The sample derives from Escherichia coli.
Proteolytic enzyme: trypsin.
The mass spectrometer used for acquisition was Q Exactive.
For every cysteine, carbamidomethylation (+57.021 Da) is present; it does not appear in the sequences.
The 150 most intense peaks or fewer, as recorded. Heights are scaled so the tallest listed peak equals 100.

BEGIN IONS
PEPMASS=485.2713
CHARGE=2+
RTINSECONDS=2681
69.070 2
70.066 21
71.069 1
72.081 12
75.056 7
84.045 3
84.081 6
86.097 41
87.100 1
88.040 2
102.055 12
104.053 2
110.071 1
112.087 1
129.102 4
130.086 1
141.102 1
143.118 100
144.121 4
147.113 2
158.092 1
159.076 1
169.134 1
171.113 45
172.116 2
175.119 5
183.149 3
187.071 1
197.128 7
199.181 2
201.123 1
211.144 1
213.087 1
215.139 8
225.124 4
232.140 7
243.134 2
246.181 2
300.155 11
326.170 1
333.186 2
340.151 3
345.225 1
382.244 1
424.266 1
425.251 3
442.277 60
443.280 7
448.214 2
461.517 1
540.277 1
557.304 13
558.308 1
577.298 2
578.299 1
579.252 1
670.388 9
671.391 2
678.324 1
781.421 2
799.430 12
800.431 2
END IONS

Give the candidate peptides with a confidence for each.
GIEIDPIGR
Match probability: 0.99

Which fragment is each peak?
175.119 y1 | 232.140 y2 | 345.225 y3 | 442.277 y4 | 557.304 y5 | 670.388 y6 | 799.430 y7 | 171.113 b2 | 300.155 b3 | 158.092 y1-NH3 | 424.266 y4-H2O | 425.251 y4-NH3 | 540.277 y5-NH3 | 781.421 y7-H2O | 143.118 a2 | 183.149 internal PI-CO | 211.144 internal PI | 213.087 internal DP | 215.139 internal IE-CO | 225.124 internal IE-H2O | 243.134 internal IE | 326.170 internal IDP | 70.066 Imm-P | 84.045 Imm-E-H2O | 86.097 Imm-L/I | 88.040 Imm-D | 102.055 Imm-E | 112.087 Imm-R-NH3 | 71.069 Imm-P M+1 | 87.100 Imm-L/I M+1 | 144.121 a2 M+1 | 172.116 b2 M+1 | 443.280 y4 M+1 | 558.308 y5 M+1 | 671.391 y6 M+1 | 800.431 y7 M+1